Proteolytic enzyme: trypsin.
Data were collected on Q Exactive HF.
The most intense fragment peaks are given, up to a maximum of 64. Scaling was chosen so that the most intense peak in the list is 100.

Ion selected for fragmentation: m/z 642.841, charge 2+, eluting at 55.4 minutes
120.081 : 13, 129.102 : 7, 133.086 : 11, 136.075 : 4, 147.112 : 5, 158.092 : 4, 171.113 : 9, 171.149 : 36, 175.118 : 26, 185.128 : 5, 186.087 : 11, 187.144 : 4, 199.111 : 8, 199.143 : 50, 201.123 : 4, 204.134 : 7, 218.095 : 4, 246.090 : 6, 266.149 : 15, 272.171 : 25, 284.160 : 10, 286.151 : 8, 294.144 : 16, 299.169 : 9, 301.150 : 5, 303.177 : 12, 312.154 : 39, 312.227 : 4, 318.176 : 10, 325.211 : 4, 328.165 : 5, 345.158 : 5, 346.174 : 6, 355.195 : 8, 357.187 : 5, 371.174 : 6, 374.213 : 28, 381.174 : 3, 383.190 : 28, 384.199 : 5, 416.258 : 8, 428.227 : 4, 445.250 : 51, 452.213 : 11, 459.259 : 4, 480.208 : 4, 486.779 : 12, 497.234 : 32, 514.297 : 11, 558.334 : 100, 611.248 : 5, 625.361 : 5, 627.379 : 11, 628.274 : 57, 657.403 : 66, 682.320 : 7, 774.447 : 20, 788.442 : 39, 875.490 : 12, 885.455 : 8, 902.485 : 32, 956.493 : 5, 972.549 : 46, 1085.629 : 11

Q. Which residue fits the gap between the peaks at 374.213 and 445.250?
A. With a residue mass of 71.037, alanine (A) matches the gap of 71.037.

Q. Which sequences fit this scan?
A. {"[Gln->pyro-Glu]-QSLANMVLAAQR": 0.99}

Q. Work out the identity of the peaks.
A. {"158.092": "y1-NH3", "175.118": "y1", "185.128": "internal-LA", "186.087": "internal-AN", "201.123": "internal-SL", "218.095": "internal-NM-CO", "246.090": "internal-NM", "284.160": "a3", "286.151": "y2-NH3", "294.144": "b3-H2O", "299.169": "internal-LAN", "303.177": "y2", "312.154": "b3", "345.158": "internal-NMV", "355.195": "a4", "357.187": "y3-NH3", "374.213": "y3", "383.190": "b4", "428.227": "y4-NH3", "445.250": "y4", "480.208": "b5-NH3", "497.234": "b5", "558.334": "y5", "611.248": "b6-NH3", "628.274": "b6", "657.403": "y6", "788.442": "y7", "885.455": "y8-NH3", "902.485": "y8", "956.493": "y9-NH3"}
Likely also present: VVLPTFILEPR, charge 2, m/z 642.39; its peaks: b2 199.143, y2 272.171, b3 312.227, y4 514.297, y5 627.379, y6 774.447, y7 875.490, y8 972.549, y9 1085.629